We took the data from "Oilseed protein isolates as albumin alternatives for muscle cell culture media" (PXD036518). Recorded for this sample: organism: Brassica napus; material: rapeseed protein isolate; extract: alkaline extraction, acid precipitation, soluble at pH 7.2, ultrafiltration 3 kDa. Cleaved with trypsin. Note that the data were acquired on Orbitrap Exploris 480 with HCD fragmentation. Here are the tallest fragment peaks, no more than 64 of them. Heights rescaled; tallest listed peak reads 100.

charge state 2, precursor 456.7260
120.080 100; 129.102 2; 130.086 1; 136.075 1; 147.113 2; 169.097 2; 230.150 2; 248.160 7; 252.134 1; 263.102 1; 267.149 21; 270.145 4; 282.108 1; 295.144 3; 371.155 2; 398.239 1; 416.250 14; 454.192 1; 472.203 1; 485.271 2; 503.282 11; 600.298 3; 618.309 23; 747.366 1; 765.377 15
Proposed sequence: FFDSPATK [0.99]
Mods: none
Theoretical neutral mass: 911.4389 Da
Precursor error: -1.6 ppm
Cleavages seen: 6 of 7
Peak assignments: 120.080 = imm(F), 129.102 = y1-H2O, 130.086 = y1-NH3, 147.113 = y1, 169.097 = PA internal, 230.150 = y2-H2O, 248.160 = y2, 252.134 = PAT-H2O internal, 263.102 = FD internal, 267.149 = a2, 270.145 = PAT internal, 295.144 = b2, 371.155 = DSPA internal, 398.239 = y4-H2O, 416.250 = y4, 485.271 = y5-H2O, 503.282 = y5, 600.298 = y6-H2O, 618.309 = y6, 747.366 = y7-H2O, 765.377 = y7